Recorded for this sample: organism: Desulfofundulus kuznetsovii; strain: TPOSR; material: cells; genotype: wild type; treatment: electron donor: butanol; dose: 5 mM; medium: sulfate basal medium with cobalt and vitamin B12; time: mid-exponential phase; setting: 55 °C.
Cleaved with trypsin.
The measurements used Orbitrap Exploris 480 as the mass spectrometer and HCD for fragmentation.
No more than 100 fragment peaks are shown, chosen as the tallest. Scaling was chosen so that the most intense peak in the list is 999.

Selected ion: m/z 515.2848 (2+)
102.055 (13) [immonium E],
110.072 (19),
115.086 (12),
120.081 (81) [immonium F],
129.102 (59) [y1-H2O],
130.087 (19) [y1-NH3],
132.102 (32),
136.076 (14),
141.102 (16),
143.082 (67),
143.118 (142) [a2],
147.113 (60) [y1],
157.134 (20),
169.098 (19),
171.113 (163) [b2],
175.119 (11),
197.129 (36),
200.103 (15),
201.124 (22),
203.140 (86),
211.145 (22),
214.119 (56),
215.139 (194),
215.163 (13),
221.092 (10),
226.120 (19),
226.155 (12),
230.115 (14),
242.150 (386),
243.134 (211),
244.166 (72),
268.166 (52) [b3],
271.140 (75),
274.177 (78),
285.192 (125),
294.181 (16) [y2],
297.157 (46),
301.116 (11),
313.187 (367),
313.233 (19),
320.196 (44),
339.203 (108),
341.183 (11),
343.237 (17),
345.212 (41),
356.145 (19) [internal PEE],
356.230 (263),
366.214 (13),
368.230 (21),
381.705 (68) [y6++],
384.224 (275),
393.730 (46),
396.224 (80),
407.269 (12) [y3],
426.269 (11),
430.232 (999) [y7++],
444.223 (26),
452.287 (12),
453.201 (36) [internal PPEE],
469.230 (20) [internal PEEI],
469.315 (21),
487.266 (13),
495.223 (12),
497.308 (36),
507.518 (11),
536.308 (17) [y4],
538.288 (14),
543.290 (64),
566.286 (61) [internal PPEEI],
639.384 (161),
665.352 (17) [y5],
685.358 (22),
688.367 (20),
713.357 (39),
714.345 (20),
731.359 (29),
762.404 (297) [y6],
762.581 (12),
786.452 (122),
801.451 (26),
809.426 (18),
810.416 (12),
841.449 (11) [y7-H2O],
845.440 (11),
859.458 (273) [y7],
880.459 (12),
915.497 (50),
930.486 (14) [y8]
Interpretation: VAPPEEIFK [99%]
Mods: none; Bonds covered: 8 of 8; Observed mass: 1028.555 Da; Residues whose order the peaks leave open: none